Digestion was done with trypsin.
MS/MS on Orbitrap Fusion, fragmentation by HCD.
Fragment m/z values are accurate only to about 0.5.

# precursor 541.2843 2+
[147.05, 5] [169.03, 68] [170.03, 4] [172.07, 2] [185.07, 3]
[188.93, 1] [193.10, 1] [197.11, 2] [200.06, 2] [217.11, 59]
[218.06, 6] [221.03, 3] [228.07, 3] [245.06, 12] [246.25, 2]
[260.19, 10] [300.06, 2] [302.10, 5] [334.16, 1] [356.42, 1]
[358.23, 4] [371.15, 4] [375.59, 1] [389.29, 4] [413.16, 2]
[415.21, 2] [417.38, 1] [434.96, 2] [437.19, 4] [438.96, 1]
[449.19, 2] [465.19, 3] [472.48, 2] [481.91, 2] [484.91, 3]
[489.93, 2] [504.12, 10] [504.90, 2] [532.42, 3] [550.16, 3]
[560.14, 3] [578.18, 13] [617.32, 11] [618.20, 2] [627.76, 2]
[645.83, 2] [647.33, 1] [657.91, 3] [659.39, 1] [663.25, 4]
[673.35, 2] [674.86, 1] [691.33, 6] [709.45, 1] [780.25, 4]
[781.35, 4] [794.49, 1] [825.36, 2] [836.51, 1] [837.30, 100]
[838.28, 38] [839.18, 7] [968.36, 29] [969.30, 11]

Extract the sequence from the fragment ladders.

The precursor at m/z 541.2843, charge 2+, has a neutral mass of 1080.554 Da.

y ions: C-terminus first, starting mass water plus a proton (19.018):
y1 147.05: +128.03 = K/Q
y2 260.19: +113.14 = L/I
y3 389.29: +129.10 = E
y4 504.12: +114.83 = D
y5 617.32: +113.20 = L/I
y6 780.25: +162.93 = Y
y7 837.30: +57.05 = G
y8 968.36: +131.06 = M
The gap from the last y ion to the whole peptide (MH+) is 113.20, which corresponds to L/I

In the b series, reading runs from the N-terminus and begins at a proton (1.007):
b2 245.06: +244.05 = a gap (could be D + E, or F + P, or L/I + M, or M(+15.99) + P, in either order)
b3 302.10: +57.04 = G
b4 465.19: +163.09 = Y
b5 578.18: +112.99 = L/I

The matched sequence, LMGYIDEIK, has a theoretical mass of 1080.553 Da. The steps do not tell L from I or K from Q, so the letters chosen there are not shown by the ladders.

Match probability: 99%
Peak annotations: 147.05 = y1, 217.11 = a2, 245.06 = b2, 260.19 = y2, 302.10 = b3, 371.15 = y3-H2O, 389.29 = y3, 437.19 = a4, 465.19 = b4, 484.91 = y8++, 504.12 = y4, 532.42 = prec-H2O++, 550.16 = a5, 560.14 = b5-H2O, 578.18 = b5, 617.32 = y5, 618.20 = y5 iso1, 780.25 = y6, 837.30 = y7, 838.28 = y7 iso1, 968.36 = y8, 969.30 = y8 iso1